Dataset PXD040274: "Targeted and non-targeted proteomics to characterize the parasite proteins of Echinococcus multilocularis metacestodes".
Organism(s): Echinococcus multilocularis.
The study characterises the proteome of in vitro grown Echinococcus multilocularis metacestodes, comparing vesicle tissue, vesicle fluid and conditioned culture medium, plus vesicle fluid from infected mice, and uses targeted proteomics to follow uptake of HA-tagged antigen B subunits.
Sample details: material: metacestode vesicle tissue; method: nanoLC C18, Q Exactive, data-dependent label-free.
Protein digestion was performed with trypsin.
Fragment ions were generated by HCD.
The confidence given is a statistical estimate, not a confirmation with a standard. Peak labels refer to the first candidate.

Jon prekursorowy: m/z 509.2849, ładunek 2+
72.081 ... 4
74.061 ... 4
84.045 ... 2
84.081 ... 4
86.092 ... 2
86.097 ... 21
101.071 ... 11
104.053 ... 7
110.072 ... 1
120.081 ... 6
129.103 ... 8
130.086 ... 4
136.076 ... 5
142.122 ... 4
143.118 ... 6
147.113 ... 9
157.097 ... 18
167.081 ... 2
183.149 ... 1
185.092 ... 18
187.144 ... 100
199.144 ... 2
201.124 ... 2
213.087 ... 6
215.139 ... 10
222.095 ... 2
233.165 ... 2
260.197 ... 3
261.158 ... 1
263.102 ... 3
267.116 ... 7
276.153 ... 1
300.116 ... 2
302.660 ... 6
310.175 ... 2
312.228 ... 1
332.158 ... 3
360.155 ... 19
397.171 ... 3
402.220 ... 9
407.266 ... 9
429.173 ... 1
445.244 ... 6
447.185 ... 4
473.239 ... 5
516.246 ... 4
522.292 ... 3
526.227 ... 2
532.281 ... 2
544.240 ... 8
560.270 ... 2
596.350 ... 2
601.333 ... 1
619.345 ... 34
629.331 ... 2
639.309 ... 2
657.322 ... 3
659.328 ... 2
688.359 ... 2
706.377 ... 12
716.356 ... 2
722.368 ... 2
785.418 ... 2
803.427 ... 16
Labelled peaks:
m/z 147.11: y1 +K
m/z 260.20: y2 +I
m/z 407.27: y3 +F
m/z 522.29: y4 +D
m/z 619.35: y5 +P
m/z 310.18: y5(2+)
m/z 706.38: y6 +S
m/z 803.43: y7 +P
m/z 402.22: y7(2+)
m/z 215.14: b2 +TL
m/z 129.10: y1-H2O
m/z 130.09: y1-NH3
m/z 601.33: y5-H2O
m/z 785.42: y7-H2O
m/z 74.06: a1
m/z 187.14: a2
m/z 157.10: int. PS-CO
m/z 167.08: int. PS-H2O
m/z 185.09: int. PS
m/z 213.09: int. PD
m/z 233.17: int. FI-CO
m/z 261.16: int. FI
m/z 263.10: int. DF
m/z 300.12: int. SPD
m/z 360.16: int. PDF
m/z 397.17: int. PSPD
m/z 447.19: int. SPDF
m/z 473.24: int. PDFI
m/z 544.24: int. PSPDF
m/z 657.32: int. PSPDFI
m/z 84.08: immonium K-NH3
m/z 86.10: immonium L/I
m/z 120.08: immonium F
Possible identities: {"TLPSPDFIK": 0.99}
Mods: none; Chemical formula: C48H76N10O14; Share of listed intensity explained: 78%; Neutral mass: 1016.555 Da